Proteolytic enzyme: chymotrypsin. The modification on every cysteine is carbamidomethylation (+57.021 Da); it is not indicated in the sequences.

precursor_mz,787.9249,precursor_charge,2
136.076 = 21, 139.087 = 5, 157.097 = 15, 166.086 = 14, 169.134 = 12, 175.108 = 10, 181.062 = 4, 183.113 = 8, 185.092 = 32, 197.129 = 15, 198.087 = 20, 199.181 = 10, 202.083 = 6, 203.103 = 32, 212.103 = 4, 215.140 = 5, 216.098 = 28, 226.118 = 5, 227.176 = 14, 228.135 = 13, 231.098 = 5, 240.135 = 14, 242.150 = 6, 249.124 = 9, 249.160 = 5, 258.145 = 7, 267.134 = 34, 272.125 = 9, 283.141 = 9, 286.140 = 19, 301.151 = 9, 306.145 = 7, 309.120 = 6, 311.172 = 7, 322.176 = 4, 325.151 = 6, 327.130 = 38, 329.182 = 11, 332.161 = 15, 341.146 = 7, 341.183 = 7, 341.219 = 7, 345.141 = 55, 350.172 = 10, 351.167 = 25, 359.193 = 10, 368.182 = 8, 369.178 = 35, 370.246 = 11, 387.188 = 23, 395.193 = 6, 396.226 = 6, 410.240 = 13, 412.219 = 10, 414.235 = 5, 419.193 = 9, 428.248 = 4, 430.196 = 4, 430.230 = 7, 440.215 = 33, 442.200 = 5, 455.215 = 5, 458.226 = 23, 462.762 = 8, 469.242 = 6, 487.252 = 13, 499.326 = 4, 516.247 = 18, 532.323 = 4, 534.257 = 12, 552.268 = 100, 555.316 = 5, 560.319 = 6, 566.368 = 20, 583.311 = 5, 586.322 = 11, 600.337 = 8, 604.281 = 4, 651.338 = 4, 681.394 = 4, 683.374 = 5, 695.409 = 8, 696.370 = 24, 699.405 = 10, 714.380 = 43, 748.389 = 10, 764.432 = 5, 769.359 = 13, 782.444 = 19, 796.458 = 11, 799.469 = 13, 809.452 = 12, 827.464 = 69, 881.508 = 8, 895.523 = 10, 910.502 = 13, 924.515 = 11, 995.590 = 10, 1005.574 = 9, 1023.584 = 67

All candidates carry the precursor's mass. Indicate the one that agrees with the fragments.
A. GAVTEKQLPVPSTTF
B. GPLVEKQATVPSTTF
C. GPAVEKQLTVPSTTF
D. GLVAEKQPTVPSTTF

Choose A, GAVTEKQLPVPSTTF. b and y ions matched in the spectrum: 17 for A, 9 for B, 10 for C and 10 for D.

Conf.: 0.99
Marked peaks: y1 = 166.086 | b3 = 228.135 | y2-H2O = 249.124 | y2 = 267.134 | internal PST = 286.140 | b4-H2O = 311.172 | b4 = 329.182 | internal TEK-H2O = 341.183 | y3-H2O = 350.172 | internal TEK = 359.193 | y3 = 368.182 | internal KQL = 370.246 | internal PSTT = 387.188 | b8^2 = 414.235 | a5 = 430.230 | b5-H2O = 440.215 | y4 = 455.215 | b5 = 458.226 | b9^2 = 462.762 | internal TEKQ = 487.252 | y5-H2O = 534.257 | y5 = 552.268 | internal PVPSTT = 583.311 | b6 = 586.322 | y6 = 651.338 | b7-H2O = 696.370 | b7 = 714.380 | y7 = 748.389 | a8 = 799.469 | b8-H2O = 809.452 | b8 = 827.464 | b9 = 924.515 | a10 = 995.590 | b10-H2O = 1005.574 | b10 = 1023.584